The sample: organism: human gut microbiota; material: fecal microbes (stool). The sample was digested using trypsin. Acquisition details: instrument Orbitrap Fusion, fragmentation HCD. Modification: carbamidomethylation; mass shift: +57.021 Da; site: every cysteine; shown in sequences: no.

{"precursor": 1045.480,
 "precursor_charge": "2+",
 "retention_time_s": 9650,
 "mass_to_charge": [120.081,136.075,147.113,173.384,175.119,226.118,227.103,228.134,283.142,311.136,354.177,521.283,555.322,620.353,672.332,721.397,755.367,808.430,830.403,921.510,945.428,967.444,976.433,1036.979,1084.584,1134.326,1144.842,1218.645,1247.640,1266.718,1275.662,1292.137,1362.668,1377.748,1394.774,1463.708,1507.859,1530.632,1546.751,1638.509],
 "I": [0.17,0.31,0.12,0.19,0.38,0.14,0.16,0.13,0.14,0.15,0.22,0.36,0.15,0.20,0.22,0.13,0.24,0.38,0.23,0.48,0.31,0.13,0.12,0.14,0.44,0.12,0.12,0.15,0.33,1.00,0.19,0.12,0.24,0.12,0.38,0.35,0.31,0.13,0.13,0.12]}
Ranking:
- AASSYM[Oxidation]TDYYISTVFQAR | 0.50
- AASSYM[Oxidation]TDYYLSTVFQAR | 0.50
Neutral mass: 2088.945 Da
Fragment matches for the leading candidate: 120.081: F immonium, 136.075: Y immonium, 175.119: y(1), 521.283: y(4), 620.353: y(5), 721.397: y(6), 808.430: y(7), 921.510: y(8), 1084.584: y(9), 1247.640: y(10), 1362.668: y(11), 1463.708: y(12), 1546.751: y(13)-64